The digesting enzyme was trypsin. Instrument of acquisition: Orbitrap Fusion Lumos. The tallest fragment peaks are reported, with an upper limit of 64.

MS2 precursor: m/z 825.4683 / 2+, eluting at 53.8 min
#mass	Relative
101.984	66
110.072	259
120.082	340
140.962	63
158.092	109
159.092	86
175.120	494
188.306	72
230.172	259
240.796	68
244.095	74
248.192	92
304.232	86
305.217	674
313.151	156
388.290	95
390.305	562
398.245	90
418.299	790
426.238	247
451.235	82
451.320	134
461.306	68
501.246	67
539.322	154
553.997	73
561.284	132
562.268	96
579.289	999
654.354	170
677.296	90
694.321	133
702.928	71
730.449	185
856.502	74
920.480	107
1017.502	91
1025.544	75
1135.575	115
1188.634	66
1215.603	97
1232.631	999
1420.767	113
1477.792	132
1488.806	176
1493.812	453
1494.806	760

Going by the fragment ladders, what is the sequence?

Converting the precursor at m/z 825.4683 (2+) to neutral mass gives 1648.922 Da.

In the y series, reading runs from the C-terminus and begins at water plus a proton (19.018):
y1 175.120: +156.102 = R
y3 451.235: +276.115 = a gap that fits E + F (order open)
y4 579.289: +128.054 = Q
y5 694.321: +115.032 = D
y7 920.480: +226.159 = a gap consistent with L/I + L/I
y9 1135.575: +215.095 = a gap that fits N + T, or Q + S (order open)
y10 1232.631: +97.056 = P
Step from the final y ion to the whole peptide (MH+): 417.30 = L/I with the terminal +304.21

The b series is read from the N-terminus and starts from a proton (1.007):
b1 418.299: +417.292 = L/I with the terminal +304.21
b(n) 730.449: +312.150 = residues left unassigned

These singly charged ions give only part of the sequence: [TMTpro]-LP[215.095 Da][226.159 Da]DQ[276.115 Da]R. Mass does not tell L from I, so L stands for either.

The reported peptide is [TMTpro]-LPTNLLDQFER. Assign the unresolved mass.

TN accounts for the 215.095 gap (calc. 215.091).
LL accounts for the 226.159 gap (calc. 226.168).
FE accounts for the 276.115 gap (calc. 276.111).
Whole peptide: calculated 1648.911 Da, measured 1648.922.

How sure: very strong
Ions assigned: 120.082 [F immonium] | 158.092 [y1-NH3] | 175.120 [y1] | 244.095 [internal DQ] | 305.217 [intact tag] | 313.151 [internal PTN] | 390.305 [a1] | 418.299 [b1] | 426.238 [internal PTNL] | 451.235 [y3] | 539.322 [internal PTNLL] | 561.284 [y4-H2O] | 562.268 [y4-NH3] | 579.289 [y4] | 677.296 [y5-NH3] | 694.321 [y5] | 730.449 [b4] | 920.480 [y7] | 1017.502 [y8-NH3] | 1135.575 [y9] | 1215.603 [y10-NH3] | 1232.631 [y10]